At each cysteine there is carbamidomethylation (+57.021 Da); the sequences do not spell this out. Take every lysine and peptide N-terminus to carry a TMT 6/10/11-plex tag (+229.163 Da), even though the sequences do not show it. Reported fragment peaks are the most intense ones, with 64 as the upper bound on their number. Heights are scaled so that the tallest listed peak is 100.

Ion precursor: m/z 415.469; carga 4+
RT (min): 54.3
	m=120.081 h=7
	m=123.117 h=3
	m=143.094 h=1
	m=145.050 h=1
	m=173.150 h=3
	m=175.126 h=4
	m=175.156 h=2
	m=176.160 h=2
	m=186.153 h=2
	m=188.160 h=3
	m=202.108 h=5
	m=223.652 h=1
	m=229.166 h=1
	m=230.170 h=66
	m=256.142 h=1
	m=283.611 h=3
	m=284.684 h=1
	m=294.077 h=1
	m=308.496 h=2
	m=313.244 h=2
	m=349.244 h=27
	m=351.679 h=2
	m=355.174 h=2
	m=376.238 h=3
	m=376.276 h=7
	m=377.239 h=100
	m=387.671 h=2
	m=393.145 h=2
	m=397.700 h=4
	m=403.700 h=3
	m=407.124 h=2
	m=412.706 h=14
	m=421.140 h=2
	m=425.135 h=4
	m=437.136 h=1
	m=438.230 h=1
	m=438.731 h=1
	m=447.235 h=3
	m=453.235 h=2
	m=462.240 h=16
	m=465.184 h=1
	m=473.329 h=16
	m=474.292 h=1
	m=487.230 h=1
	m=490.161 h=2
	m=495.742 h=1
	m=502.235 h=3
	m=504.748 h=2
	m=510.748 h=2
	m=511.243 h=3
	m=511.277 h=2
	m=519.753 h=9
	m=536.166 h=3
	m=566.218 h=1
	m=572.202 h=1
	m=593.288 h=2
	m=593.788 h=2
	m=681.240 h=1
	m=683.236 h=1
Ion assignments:
- 120.081: imm F
- 230.170: whole tag
- 349.244: a1
- 355.174: y4-H2O++
- 376.276: y1
- 377.239: b1
- 403.700: y5-H2O++
- 412.706: y5++
- 453.235: y6-H2O++
- 462.240: y6++
- 473.329: y2
- 474.292: b2
- 510.748: y7-H2O++
- 511.243: y7-NH3++
- 519.753: y7++
- 593.288: y8++
- 593.788: y8++ 13C
Call: FPFDVPSEPK with a calcium ion in place of two protons (+37.947 Da) (unlocalised)
Confidence: probable
Protein's organism: Mus musculus; Measured neutral mass: 1657.847 Da

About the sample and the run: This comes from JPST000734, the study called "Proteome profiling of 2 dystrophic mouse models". In terms of species, the sample is from Mus musculus. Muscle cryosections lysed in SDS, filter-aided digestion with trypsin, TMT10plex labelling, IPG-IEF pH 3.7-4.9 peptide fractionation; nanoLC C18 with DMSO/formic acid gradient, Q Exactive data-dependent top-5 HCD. Conditions of this sample: strain: C57BL/6 background; material: tibialis anterior muscle; health: mixed: healthy and Duchenne muscular dystrophy models; time: 16 weeks of age; multiplexed genotypes: wild type, mdx, mdx52 (3 mice each); fraction: IEF fraction 41. The proteins had been digested by trypsin. Mass spectrometer Q Exactive, fragmentation HCD.